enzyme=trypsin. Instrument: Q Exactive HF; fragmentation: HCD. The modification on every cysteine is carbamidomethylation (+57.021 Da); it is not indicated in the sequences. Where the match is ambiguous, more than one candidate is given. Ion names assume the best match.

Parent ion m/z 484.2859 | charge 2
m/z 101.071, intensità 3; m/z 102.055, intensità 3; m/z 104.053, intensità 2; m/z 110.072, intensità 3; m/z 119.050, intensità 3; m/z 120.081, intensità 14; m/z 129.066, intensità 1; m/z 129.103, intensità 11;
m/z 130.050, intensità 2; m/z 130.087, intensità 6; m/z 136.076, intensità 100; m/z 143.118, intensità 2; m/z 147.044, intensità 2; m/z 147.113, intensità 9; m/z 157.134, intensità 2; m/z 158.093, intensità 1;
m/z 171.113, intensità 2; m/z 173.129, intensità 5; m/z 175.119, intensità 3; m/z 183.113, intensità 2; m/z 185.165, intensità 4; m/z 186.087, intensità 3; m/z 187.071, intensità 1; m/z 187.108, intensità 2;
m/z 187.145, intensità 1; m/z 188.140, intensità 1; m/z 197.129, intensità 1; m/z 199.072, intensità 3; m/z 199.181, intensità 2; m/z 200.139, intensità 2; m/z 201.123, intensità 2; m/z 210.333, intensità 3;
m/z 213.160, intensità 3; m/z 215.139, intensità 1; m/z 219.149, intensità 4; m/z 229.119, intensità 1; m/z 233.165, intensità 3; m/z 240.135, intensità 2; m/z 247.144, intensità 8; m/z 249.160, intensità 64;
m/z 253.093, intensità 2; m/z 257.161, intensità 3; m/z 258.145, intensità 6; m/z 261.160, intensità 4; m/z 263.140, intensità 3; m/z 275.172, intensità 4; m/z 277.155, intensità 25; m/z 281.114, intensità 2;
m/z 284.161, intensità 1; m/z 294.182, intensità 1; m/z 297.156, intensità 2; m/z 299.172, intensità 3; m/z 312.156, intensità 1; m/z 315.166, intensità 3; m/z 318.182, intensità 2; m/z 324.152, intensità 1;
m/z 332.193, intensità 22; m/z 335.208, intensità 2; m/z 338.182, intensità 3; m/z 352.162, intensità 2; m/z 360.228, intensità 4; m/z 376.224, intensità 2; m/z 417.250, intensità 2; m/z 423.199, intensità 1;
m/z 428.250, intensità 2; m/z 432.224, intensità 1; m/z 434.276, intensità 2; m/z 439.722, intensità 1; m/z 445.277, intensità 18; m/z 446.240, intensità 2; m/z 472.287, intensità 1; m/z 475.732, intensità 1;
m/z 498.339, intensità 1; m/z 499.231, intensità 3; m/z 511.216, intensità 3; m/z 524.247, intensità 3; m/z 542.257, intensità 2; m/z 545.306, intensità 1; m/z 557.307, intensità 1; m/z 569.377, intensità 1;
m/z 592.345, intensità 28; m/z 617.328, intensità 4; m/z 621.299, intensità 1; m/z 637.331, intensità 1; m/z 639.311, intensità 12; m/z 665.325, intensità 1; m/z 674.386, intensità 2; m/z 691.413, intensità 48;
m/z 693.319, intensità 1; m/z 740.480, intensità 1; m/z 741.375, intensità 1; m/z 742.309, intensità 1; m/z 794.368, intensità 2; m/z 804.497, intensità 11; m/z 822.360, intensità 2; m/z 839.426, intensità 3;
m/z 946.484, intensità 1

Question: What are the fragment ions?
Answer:
m/z 136.08: imm Y
m/z 249.16: a2
m/z 691.41: y6
m/z 592.35: y5
m/z 277.16: b2
m/z 332.19: y3
m/z 445.28: y4
m/z 120.08: imm F
m/z 804.50: y7
m/z 129.10: y1-H2O
m/z 147.11: y1
m/z 247.14: internal-VF
m/z 130.09: y1-NH3
m/z 258.15: y2-NH3
m/z 360.23: internal-LVF
m/z 261.16: internal-FL
m/z 185.17: internal-LV-CO
m/z 275.17: y2
m/z 219.15: internal-VF-CO
m/z 299.17: internal-LGQ
m/z 101.07: imm Q
m/z 257.16: y2-H2O
m/z 315.17: y3-NH3
m/z 233.17: internal-FL-CO
m/z 213.16: internal-LV
m/z 186.09: internal-GQ
m/z 674.39: y6-NH3
m/z 143.12: internal-LG-CO
m/z 428.25: y4-NH3
m/z 376.22: b3
m/z 446.24: internal-FLGQ
m/z 318.18: internal-FLG
m/z 171.11: internal-LG
m/z 417.25: internal-VFLG
m/z 158.09: internal-GQ-CO

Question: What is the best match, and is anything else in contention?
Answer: YLVFLGQK
Conf.: 99%

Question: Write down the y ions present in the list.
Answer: y1, y2, y3, y4, y5, y6 and y7.